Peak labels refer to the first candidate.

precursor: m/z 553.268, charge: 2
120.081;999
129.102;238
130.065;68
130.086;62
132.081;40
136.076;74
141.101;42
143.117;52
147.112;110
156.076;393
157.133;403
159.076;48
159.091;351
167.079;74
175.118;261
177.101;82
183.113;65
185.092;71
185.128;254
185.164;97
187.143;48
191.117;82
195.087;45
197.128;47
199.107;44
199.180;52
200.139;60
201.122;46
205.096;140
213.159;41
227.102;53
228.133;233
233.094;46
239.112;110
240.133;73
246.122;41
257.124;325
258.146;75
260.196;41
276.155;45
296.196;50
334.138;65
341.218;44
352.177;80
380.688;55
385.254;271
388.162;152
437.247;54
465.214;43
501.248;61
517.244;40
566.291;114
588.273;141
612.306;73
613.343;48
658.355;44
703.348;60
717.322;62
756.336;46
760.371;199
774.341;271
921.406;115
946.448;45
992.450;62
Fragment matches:
| m/z | ion |
|---|---|
| 156.076 | y1 |
| 257.124 | y2 |
| 388.162 | y3 |
| 501.248 | y4 |
| 588.273 | y5 |
| 717.322 | y6 |
| 774.341 | y7 |
| 921.406 | y8 |
| 992.450 | y9 |
| 185.128 | b2 |
| 239.112 | y2-H2O |
| 756.336 | y7-H2O |
| 157.133 | a2 |
| 177.101 | int FG-CO |
| 183.113 | int SL-H2O |
| 201.122 | int SL |
| 205.096 | int FG |
| 233.094 | int MT |
| 334.138 | int FGE |
| 120.081 | imm(F) |
Best candidate: LAFGESLMTH, probability 99%
Calculated monoisotopic mass: 1104.5274 Da; Intensity explained: 50%; Cleavages seen: 9 of 9; Protein's organism: Mus musculus; Order not fixed by the main ion series: none

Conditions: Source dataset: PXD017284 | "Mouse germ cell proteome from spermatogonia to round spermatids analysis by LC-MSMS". The sample analysed here came from Mus musculus. Sample conditions: material: male germ cells; fraction: fraction 2. Cleaved with trypsin. Instrument used: Q Exactive HF. Fragmentation used: HCD.